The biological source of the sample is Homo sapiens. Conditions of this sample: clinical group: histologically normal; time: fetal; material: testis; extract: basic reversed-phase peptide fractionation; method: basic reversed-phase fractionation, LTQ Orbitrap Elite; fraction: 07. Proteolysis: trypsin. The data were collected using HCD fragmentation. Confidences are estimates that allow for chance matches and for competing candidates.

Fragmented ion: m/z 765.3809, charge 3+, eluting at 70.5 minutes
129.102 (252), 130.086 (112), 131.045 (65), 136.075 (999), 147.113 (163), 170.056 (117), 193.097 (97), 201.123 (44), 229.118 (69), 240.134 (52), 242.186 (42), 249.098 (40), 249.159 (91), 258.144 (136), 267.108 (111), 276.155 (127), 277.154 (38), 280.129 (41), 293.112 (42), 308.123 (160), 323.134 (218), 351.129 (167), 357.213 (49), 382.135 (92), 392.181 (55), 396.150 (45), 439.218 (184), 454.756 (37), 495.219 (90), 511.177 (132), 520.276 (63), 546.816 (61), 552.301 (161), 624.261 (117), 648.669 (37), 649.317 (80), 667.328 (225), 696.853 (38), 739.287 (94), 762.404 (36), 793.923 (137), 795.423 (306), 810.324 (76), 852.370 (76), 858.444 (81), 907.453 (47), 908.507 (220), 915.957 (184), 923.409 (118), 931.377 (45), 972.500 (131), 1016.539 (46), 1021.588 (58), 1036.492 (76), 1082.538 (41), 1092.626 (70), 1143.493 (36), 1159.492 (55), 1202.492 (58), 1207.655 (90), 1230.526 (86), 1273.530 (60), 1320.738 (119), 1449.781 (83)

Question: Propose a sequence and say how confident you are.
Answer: [+43.0058]-SGYIDEHELDALLKDLYEK
Est. probability: 99%
Next best: none found

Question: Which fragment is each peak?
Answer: 129.102 y1-H2O; 130.086 y1-NH3; 131.045 b1; 136.075 imm(Y); 147.113 y1; 170.056 b2-H2O; 201.123 internal ID-CO; 229.118 internal ID; 242.186 internal LK; 249.098 internal EH-H2O; 249.159 internal YI-CO; 258.144 y2-H2O; 267.108 internal EH; 276.155 y2; 277.154 internal YI; 293.112 internal YE; 323.134 a3; 351.129 b3; 357.213 internal LKD; 382.135 internal DEH; 392.181 internal YID; 396.150 internal EHE; 439.218 y3; 454.756 y7^2+; 495.219 internal IDEH; 511.177 internal DEHE; 520.276 internal KDLY; 546.816 y9^2+; 552.301 y4; 648.669 y16^3+; 649.317 y5-H2O; 667.328 y5; 793.923 y13^2+; 795.423 y6; 858.444 y14^2+; 907.453 y15-NH3^2+; 908.507 y7; 915.957 y15^2+; 972.500 y16^2+; 1021.588 y8; 1082.538 y18^2+; 1092.626 y9; 1202.492 b10; 1207.655 y10; 1273.530 b11; 1320.738 y11; 1449.781 y12